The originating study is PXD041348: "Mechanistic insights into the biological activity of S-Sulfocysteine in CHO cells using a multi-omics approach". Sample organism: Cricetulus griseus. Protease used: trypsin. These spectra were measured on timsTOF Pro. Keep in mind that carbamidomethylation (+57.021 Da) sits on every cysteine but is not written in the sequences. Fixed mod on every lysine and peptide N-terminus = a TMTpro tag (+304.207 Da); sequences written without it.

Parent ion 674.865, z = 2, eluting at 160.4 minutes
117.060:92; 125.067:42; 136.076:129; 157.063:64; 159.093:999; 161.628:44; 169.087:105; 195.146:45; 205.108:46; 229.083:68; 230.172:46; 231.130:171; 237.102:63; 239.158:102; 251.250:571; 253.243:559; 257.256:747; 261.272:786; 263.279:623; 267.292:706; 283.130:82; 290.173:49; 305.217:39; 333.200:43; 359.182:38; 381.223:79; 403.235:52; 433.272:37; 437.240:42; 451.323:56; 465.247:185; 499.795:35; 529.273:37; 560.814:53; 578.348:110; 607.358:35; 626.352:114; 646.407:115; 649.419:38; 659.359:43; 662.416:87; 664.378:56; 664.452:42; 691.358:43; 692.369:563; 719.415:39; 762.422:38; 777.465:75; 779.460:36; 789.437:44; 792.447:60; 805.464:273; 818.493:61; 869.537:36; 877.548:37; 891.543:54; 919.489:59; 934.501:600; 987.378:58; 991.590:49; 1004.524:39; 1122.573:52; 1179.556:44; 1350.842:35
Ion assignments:
159.093  imm W
305.217  whole tag
465.247  b1
664.378  a3
692.369  b3
777.465  a4
805.464  b4
934.501  b5
Best match: CLNIEWIP
Reliability: 90%
Could also be: none
Modified residues: only the fixed ones
Molecular formula: C56[13C]7H98N12[15N]2O16S
Precursor neutral mass: 1347.715 Da